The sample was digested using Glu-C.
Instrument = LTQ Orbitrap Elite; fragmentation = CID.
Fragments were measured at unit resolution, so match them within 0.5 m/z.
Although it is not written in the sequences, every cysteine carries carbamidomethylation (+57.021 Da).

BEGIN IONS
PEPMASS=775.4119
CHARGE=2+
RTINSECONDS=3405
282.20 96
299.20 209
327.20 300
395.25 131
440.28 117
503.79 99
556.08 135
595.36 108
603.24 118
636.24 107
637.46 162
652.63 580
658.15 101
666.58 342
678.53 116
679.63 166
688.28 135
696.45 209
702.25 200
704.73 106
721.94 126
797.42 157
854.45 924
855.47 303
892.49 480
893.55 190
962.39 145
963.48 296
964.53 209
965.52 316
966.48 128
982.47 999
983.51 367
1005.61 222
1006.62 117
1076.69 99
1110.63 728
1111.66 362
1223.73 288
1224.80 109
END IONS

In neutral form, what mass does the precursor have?
It is 1548.809 Da, since (m/z − 1.00728) × 2 gives that value.

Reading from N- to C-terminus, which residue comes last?
The residue is glutamate (E).

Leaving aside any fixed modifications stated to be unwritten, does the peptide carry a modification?
Negative.

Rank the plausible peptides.
AAALIKQGCRYVAE (prob. 0.99)

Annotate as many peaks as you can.
637.46 [y5]; 797.42 [y6]; 854.45 [y7]; 982.47 [y8]; 1110.63 [y9]; 556.08 [y9^2+]; 1223.73 [y10]; 704.73 [y12^2+]; 327.20 [b4]; 440.28 [b5]; 696.45 [b7]; 666.58 [b12^2+]; 965.52 [y8-NH3]; 678.53 [b7-H2O]; 299.20 [a4]; 855.47 [y7 13C]; 966.48 [y8-NH3 13C]; 983.51 [y8 13C]; 1111.66 [y9 13C]; 1224.80 [y10 13C]

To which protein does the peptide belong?
NADP-specific glutamate dehydrogenase (gdh1, P78804), residues 324 to 337.

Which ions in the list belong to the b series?
b4, b5, b7 and b12.

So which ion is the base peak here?
The ion y8 gives the peak at m/z 982.47; it corresponds to the last 8 residues (QGCRYVAE), charge 1+.